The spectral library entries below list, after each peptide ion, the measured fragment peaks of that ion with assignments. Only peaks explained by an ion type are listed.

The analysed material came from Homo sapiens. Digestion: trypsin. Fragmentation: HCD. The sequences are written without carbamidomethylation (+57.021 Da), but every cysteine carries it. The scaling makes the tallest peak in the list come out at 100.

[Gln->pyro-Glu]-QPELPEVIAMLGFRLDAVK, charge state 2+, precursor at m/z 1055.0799
338.134 / 100 b3
829.967 / 59 y15 2+
227.102 / 50 internal-PE
326.171 / 48 internal-PEV
1220.678 / 47 y11
1333.761 / 42 y12
905.519 / 41 y8
1659.924 / 36 y15 iso1
451.218 / 34 b4
147.113 / 34 y1
1658.930 / 33 y15
423.224 / 31 a4
677.310 / 29 b6
102.055 / 27 imm. E
120.081 / 27 imm. F
776.380 / 24 b7
1018.608 / 23 y9
129.102 / 22 y1-H2O
317.218 / 21 y3
1149.647 / 20 y10
1432.840 / 17 y13
209.092 / 14 b2
130.086 / 14 y1-NH3
199.107 / 12 internal-PE-CO
243.131 / 12 internal-EL
960.505 / 12 b9
889.463 / 11 b8
886.504 / 11 y16 2+
246.182 / 11 y2
211.144 / 11 internal-LP
1964.028 / 10 b18 iso1
310.141 / 10 a3
1046.565 / 10 parent-NH3 2+
183.149 / 10 internal-LP-CO
716.918 / 9 y13 2+
510.294 / 9 internal-PEVIA
215.140 / 9 internal-EL-CO
548.271 / 8 b5
101.071 / 8 imm. Q
1963.029 / 8 b18
701.431 / 7 y6
Estimated probability: 99%